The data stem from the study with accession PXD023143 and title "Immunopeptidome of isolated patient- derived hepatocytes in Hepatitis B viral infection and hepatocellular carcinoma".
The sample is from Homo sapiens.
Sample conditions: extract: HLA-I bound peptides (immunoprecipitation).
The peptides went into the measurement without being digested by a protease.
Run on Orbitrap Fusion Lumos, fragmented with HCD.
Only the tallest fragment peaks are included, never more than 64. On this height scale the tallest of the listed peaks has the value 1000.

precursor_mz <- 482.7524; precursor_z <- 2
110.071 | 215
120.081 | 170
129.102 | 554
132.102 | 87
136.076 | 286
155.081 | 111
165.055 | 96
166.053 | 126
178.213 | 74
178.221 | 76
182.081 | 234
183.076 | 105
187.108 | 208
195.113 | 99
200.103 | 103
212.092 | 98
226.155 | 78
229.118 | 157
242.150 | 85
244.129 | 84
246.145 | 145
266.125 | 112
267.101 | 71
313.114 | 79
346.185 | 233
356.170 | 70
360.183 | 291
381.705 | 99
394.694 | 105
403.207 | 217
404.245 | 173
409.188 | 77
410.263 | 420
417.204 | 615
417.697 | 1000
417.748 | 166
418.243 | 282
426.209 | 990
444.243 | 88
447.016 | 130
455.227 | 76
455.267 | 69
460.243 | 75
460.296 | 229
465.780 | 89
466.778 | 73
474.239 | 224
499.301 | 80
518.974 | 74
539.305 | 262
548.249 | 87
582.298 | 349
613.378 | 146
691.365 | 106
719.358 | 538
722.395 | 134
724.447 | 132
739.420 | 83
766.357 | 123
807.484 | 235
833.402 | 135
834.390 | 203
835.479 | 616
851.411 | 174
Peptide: (-17.03)-QNSIRHNL
Confidence in the match: tentative
Not ruled out: (-17.03)-QNSLRHNL [tentative]
Observed mass: 963.490 Da
Identified fragments under the best match: 132.102 [y1] | 246.145 [y2] | 539.305 [y4] | 739.420 [y6] | 313.114 [b3] | 582.298 [b5] | 719.358 [b6] | 360.183 [b6²⁺] | 833.402 [b7] | 417.204 [b7²⁺] | 229.118 [y2-NH3] | 722.395 [y6-NH3] | 691.365 [a6] | 474.239 [p-NH3²⁺] | 110.071 [imm(H)]